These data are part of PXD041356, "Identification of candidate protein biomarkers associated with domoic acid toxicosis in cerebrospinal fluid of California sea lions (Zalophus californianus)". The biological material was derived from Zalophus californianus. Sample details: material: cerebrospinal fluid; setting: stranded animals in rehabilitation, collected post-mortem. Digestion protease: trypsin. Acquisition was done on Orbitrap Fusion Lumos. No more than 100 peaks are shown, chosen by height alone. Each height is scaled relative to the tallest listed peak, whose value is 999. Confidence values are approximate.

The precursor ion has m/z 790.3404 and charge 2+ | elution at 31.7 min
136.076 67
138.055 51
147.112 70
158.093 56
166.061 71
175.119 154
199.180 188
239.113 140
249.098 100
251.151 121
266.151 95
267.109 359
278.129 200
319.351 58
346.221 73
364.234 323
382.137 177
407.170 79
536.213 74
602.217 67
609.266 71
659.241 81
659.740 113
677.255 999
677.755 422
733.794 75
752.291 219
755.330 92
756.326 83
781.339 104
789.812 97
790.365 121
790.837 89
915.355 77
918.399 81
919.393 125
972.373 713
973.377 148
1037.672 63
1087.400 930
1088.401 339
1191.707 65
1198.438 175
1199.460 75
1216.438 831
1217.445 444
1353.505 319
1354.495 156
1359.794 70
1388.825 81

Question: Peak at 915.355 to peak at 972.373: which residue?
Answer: Gap 57.018: glycine (G), residue mass 57.021.

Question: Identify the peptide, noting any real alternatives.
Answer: IIHEDGYSEEECR - 99%

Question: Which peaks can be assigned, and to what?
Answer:
136.076 Y immonium
158.093 y1-NH3
175.119 y1
199.180 a2
239.113 internal-HE-CO
249.098 internal-HE-H2O
251.151 internal-IH
267.109 internal-HE
278.129 y2
346.221 b3-H2O
364.234 b3
382.137 internal-HED
407.170 y3
536.213 y4
677.255 y11²⁺
677.755 y11²⁺+i
733.794 y12²⁺
752.291 y6
781.339 precursor-H2O²⁺
915.355 y7
972.373 y8
973.377 y8+i
1087.400 y9
1088.401 y9+i
1198.438 y10-H2O
1216.438 y10
1217.445 y10+i
1353.505 y11

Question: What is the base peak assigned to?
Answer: Identity of m/z 677.255: y11²⁺ - the last 11 residues (HEDGYSEEECR), charge 2+.

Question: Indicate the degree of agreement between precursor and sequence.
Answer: The theoretical m/z is 790.3383, which gives an error of +2.7 ppm.

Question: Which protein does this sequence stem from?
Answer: Guanine nucleotide-binding protein G(i) subunit alpha-2 (GNAI2, A0A6J2C9W2), residues 55 to 67.